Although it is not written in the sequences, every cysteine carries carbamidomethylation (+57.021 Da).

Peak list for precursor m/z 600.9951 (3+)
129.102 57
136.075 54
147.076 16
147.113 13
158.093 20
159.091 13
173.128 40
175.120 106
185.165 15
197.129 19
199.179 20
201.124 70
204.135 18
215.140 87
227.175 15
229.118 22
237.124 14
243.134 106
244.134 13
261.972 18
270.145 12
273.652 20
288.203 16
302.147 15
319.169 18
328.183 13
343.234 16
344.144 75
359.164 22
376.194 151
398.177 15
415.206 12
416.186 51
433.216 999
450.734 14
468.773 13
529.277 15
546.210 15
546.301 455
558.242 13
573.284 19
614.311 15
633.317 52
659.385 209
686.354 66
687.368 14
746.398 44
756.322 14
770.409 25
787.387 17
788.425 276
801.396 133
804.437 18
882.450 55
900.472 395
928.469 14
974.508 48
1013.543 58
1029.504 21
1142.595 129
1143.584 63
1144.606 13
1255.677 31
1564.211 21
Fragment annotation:
y1-NH3 158.09
y1 175.12
b2-H2O 197.13
int. IL-CO 199.18
int. DI-CO 201.12
b2 215.14
int. IL 227.18
int. DI 229.12
int. IE 243.13
y6^2 273.65
y3-NH3 302.15
y3 319.17
b3 343.23
int. DDI 344.14
y4-NH3 359.16
y4 376.19
y5-H2O 415.21
y5-NH3 416.19
y5 433.22
b8^2 450.73
y6-NH3 529.28
y6 546.30
b5 573.28
y7 659.39
b15^2 770.41
y8 788.43
b7 801.40
b8-H2O 882.45
b8 900.47
b9 1013.54
b10 1142.60
b11 1255.68
Call: LTKDDIDVIEILGGGSR
Probability: 99%
Theoretical neutral mass: 1799.9629 Da | Precursor error: +0.3 ppm | Matched intensity: 82% | Protein: Heat shock protein Hsp88 (BJF96_g2480, A0A2J8CB36) | Residues: 328-344 | Protein's organism: Verticillium dahliae | Order not fixed by the main ion series: L1-T2, I6-D7

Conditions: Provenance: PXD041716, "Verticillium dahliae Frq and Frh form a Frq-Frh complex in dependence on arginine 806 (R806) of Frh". Sample: Verticillium dahliae JR2. Sample conditions: strain: JR2; material: mycelium; medium: simulated xylem medium; time: 2 days; extract: GFP pull-down eluate. enzyme=trypsin. The measurements were made on Q Exactive HF. Processing: isotope clusters collapsed and converted to charge 1; other peaks left as measured.